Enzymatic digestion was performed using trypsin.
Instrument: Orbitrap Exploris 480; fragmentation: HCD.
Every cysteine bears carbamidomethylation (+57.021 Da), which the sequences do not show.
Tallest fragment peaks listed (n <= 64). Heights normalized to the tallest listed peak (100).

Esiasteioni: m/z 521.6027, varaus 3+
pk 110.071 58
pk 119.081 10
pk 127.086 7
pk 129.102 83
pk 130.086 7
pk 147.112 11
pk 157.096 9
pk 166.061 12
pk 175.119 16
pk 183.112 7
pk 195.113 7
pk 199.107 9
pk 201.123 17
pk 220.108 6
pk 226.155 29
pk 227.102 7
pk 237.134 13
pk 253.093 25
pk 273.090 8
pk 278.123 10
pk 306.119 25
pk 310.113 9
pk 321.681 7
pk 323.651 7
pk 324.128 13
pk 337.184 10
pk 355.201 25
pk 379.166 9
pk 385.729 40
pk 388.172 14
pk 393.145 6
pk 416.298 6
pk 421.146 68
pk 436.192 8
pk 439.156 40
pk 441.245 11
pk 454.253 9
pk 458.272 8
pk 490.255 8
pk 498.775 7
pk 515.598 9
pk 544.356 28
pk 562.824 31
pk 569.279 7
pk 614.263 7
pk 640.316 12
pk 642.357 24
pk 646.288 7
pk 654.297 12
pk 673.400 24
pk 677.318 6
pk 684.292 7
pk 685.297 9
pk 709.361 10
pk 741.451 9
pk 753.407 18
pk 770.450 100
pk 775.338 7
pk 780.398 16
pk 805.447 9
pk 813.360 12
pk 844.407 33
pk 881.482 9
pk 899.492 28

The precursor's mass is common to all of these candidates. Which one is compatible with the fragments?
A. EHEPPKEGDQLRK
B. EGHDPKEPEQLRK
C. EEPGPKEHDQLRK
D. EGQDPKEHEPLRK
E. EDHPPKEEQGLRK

Chosen: B (EGHDPKEPEQLRK).

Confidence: 0.99
Peak assignments:
H immonium	110.071
y1-H2O	129.102
y1-NH3	130.086
y1	147.112
EP-CO internal	199.107
PK internal	226.155
EP internal	227.102
HD internal	253.093
b3-H2O	306.119
GHD internal	310.113
b6-H2O++	323.651
b3	324.128
y6++	385.729
b7-H2O++	388.172
y3	416.298
b4-H2O	421.146
b4	439.156
y7-H2O++	441.245
parent-H2O+++	515.598
y4	544.356
y9++	562.824
b6-H2O	646.288
y5	673.400
y6	770.450
b7-H2O	775.338
y7-H2O	881.482
y7	899.492